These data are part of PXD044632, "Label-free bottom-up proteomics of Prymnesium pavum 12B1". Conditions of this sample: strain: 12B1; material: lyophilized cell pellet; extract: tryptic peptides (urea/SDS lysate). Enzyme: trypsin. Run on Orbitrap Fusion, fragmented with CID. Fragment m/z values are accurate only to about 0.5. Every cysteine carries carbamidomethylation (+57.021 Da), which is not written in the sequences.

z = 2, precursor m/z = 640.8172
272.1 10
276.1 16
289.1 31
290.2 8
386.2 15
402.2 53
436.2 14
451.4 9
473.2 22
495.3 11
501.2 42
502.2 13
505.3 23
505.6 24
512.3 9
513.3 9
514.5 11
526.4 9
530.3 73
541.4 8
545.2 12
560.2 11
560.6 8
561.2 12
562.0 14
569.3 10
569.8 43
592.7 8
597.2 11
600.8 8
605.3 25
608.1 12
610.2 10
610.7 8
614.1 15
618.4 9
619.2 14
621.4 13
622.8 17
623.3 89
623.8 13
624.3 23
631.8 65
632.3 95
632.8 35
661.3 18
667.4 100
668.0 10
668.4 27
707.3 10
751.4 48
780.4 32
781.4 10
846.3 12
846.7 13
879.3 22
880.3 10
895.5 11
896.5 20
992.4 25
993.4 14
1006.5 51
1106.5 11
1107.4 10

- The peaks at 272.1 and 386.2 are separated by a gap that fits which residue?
  Here the gap is 114.1, a match for asparagine (N) with its residue mass of 114.0.

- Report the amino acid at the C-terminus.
  Arginine (R).

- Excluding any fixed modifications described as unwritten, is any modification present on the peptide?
  No, nothing to report.

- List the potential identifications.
  AAENDIHQINR
Posterior probability: 99%

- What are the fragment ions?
  289.1 [y2], 402.2 [y3], 530.3 [y4], 667.4 [y5], 780.4 [y6], 895.5 [y7], 505.3 [y8 2+], 569.8 [y9 2+], 605.3 [y10 2+], 272.1 [b3], 386.2 [b4], 501.2 [b5], 614.1 [b6], 751.4 [b7], 879.3 [b8], 992.4 [b9], 1106.5 [b10], 512.3 [y4-H2O], 597.2 [b6-NH3], 631.8 [p-H2O 2+], 502.2 [b5 13C], 781.4 [y6 13C], 880.3 [b8 13C], 993.4 [b9 13C]

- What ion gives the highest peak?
  m/z 667.4 is due to y5, that is, the last 5 residues (HQINR), charge 1+.

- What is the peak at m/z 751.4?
  You are looking at b7 at m/z 751.4, which corresponds to the first 7 residues (AAENDIH), charge 1+.

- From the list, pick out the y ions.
  y2, y3, y4, y5, y6, y7, y8, y9 and y10.

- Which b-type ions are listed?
  b3, b4, b5, b6, b7, b8, b9 and b10.